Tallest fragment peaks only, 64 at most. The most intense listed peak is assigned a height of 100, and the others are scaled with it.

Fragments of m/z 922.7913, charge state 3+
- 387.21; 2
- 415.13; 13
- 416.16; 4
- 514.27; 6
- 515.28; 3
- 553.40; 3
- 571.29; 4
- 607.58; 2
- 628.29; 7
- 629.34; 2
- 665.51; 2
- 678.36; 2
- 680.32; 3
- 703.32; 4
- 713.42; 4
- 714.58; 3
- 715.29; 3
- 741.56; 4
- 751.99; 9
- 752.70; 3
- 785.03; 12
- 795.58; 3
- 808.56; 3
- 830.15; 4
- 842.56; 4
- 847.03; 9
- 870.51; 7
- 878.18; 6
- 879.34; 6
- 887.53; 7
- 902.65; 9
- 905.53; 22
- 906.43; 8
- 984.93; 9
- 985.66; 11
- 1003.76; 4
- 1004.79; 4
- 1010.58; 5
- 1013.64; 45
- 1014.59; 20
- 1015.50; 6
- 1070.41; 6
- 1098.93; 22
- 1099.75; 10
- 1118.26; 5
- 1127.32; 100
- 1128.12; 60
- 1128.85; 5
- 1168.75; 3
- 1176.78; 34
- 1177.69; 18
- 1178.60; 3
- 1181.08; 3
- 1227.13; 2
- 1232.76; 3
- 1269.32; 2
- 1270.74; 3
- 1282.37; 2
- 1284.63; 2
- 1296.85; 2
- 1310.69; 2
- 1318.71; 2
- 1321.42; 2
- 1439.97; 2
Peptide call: [Formyl]-SLWVGGIGPNVSKDDLEEEFSKFGK (confidence 0.80) / S[Formyl]LWVGGIGPNVSKDDLEEEFSKFGK (confidence 0.10)
Ions assigned (first sequence):
m/z 842.56: y7
m/z 830.15: y14 2+
m/z 879.34: y15 2+
m/z 984.93: y17 2+
m/z 1013.64: y18 2+
m/z 1098.93: y20 2+
m/z 1127.32: y21 2+
m/z 751.99: y21 3+
m/z 1176.78: y22 2+
m/z 785.03: y22 3+
m/z 847.03: y23 3+
m/z 415.13: b3
m/z 514.27: b4
m/z 571.29: b5
m/z 628.29: b6
m/z 741.56: b7
m/z 1282.37: b23 2+
m/z 387.21: a3
m/z 416.16: b3 isotope
m/z 515.28: b4 isotope
m/z 629.34: b6 isotope

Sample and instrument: Material from Arabidopsis thaliana was analysed. Proteins were digested with trypsin. Mass spectrometer: LTQ Orbitrap Velos. MS2 resolution: low (0.5 m/z tolerance).